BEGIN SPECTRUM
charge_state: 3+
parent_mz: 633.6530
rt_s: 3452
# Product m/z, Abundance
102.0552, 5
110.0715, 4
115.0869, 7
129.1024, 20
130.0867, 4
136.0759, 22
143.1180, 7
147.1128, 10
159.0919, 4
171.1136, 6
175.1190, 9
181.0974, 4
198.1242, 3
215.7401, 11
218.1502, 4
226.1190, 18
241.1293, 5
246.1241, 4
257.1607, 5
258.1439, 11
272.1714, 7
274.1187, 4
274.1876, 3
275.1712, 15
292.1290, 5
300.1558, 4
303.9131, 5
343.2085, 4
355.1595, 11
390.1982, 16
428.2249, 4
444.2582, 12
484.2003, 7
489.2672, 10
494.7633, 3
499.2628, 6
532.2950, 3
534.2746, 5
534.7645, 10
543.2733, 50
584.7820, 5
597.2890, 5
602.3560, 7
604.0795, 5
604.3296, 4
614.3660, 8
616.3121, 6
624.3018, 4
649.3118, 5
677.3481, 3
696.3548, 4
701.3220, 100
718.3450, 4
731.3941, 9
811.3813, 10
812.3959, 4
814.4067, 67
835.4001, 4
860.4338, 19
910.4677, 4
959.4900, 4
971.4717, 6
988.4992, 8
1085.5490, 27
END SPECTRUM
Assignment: RSPSASDLPQEELVDQK
Confidence: very strong, 99%
Formula: C79H131N23O31 | Calculated monoisotopic mass: 1897.9381 Da | Mass error: -0.5 ppm | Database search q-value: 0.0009 | Precursor neutral mass: 1897.937 Da | Order not shown by the fragments: R1-S4, S6-D7
Peak identities: 147.1128 y1, 275.1712 y2, 390.1982 y3, 489.2672 y4, 602.3560 y5, 731.3941 y6, 860.4338 y7, 988.4992 y8, 1085.5490 y9, 543.2733 y9++, 428.2249 b4, 499.2628 b5, 701.3220 b7, 814.4067 b8, 584.7820 b11++, 649.3118 b12++, 129.1024 y1-H2O, 130.0867 y1-NH3, 257.1607 y2-H2O, 258.1439 y2-NH3, 971.4717 y8-NH3, 534.2746 y9-H2O++, 534.7645 y9-NH3++, 241.1293 b5-H2O++, 198.1242 internal PQ-CO, 226.1190 internal PQ, 355.1595 internal PQE, 597.2890 internal PQEEL, 696.3548 internal PQEELV, 102.0552 Imm-E

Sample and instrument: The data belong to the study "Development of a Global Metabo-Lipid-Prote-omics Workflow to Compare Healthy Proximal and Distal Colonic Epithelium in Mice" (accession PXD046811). Taxonomy: Mus musculus. The sample: genotype: wild type; health: healthy. Protein digestion was performed with trypsin. Spectra from Q Exactive HF-X, fragmentation method HCD.